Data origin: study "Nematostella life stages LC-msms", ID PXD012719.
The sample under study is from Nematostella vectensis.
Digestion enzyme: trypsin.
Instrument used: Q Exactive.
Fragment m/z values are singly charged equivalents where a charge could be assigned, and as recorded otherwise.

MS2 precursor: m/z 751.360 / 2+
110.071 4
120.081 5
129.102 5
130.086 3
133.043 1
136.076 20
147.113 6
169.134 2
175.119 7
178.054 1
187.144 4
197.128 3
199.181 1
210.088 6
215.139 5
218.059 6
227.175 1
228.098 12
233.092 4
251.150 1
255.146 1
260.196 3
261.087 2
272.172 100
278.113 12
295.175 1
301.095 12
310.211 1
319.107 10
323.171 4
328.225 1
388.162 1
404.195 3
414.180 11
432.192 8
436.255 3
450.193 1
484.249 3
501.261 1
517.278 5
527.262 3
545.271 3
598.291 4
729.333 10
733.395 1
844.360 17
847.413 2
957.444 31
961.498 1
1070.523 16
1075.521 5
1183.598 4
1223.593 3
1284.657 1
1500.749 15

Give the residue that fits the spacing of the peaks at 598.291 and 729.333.
Here the gap is 131.042, a match for methionine (M) with its residue mass of 131.040.

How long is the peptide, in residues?
Residue count: 13.

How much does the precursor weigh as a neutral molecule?
Take the m/z, subtract 1.00728, multiply what remains by 2, and you get 1500.705 Da.

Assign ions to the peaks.
175.119 is y1 +R, 272.172 is y2 +P, 484.249 is y4 +PD, 598.291 is y5 +N, 729.333 is y6 +M, 844.360 is y7 +D, 957.444 is y8 +L, 1070.523 is y9 +I, 1183.598 is y10 +L, 1284.657 is y11 +T, 218.059 is b2 +GC(+57.02), 319.107 is b3 +T, 432.192 is b4 +L, 545.271 is b5 +I, 255.146 is y2-NH3, 301.095 is b3-H2O, 414.180 is b4-H2O, 527.262 is b5-H2O, 404.195 is a4, 517.278 is a5, 187.144 is internal TL-CO, 197.128 is internal TL-H2O, 199.181 is internal LI-CO, 215.139 is internal TL, 227.175 is internal LI, 310.211 is internal TLI-H2O, 328.225 is internal TLI, 133.043 is Imm-C(cam)

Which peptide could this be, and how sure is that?
1. GC(+57.02)TLILDMNPDPR - secure